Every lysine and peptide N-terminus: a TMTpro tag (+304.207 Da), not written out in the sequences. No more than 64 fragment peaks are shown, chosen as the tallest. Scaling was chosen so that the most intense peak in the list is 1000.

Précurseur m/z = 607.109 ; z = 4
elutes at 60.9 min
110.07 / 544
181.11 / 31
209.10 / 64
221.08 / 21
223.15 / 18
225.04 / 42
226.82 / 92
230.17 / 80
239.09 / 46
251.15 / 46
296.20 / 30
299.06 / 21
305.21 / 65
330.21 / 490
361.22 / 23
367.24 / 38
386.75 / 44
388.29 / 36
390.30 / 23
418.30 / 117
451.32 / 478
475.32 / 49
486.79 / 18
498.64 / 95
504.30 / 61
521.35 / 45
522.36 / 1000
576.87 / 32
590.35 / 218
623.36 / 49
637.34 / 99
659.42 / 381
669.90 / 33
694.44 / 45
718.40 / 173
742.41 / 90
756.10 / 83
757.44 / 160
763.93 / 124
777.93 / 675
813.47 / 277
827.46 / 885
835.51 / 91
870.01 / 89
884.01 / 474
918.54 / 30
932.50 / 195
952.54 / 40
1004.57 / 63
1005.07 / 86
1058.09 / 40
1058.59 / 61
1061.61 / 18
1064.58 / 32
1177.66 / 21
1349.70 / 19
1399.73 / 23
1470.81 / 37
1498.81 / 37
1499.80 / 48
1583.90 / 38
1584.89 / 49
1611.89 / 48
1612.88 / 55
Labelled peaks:
m/z 451.32: y1
m/z 522.36: y2
m/z 659.42: y3
m/z 330.21: y3^2+
m/z 386.75: y4^2+
m/z 576.87: y8^2+
m/z 498.64: y11^3+
m/z 918.54: y14^2+
m/z 1004.57: y16^2+
m/z 418.30: b1
m/z 475.32: b2
m/z 590.35: b3
m/z 718.40: b4
m/z 932.50: b6
m/z 637.34: b9^2+
m/z 742.41: b11^2+
m/z 777.93: b12^2+
m/z 827.46: b13^2+
m/z 884.01: b14^2+
m/z 952.54: b15^2+
m/z 390.30: a1
m/z 181.11: int HA-28
m/z 209.10: int HA
m/z 223.15: int IH-28
m/z 251.15: int IH
m/z 110.07: Imm-H
m/z 305.21: whole tag
m/z 1005.07: y16^2+ isotope
Hits: {"LGDQVDGQRPLAVIHAK": "99%"}
PTMs: only the fixed ones
Chemical formula: C95[13C]14H183N27[15N]4O30
Backbone bonds with an ion: 12 of 16
Neutral mass: 2424.407 Da

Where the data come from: Enzymatic digestion was performed using trypsin. Instrument: Orbitrap Fusion Lumos.